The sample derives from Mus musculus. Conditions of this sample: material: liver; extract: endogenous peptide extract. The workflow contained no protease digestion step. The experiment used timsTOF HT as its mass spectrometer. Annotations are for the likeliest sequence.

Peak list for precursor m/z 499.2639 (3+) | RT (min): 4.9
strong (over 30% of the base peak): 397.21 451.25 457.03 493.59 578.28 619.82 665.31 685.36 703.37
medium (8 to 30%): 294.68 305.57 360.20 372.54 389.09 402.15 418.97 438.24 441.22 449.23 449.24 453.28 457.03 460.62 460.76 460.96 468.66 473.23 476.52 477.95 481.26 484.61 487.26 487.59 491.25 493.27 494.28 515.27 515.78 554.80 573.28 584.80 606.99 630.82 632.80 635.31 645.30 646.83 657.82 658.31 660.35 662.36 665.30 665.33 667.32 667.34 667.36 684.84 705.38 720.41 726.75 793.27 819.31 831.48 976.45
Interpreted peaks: 449.24 = y4, 578.28 = y5 +E, 665.31 = y6 +S, 397.21 = y7²⁺ +K, 491.25 = y9²⁺ +TS, 703.37 = b7, 831.48 = b8 +K, 685.36 = b7-H2O, 451.25 = b9-NH3²⁺, 515.27 = b10-H2O²⁺, 493.27 = precursor-H2O³⁺, 493.59 = precursor-NH3³⁺
Assignment: SLRASTSKSESSQK - 90%
Precursor mass error: +4.1 ppm
Explained intensity: 30%
Bonds covered: 5 of 13
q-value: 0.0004
From protein: Small ribosomal subunit protein eS6 (Rps6, P62754)
Position in protein: 236-249
Neutral mass: 1494.770 Da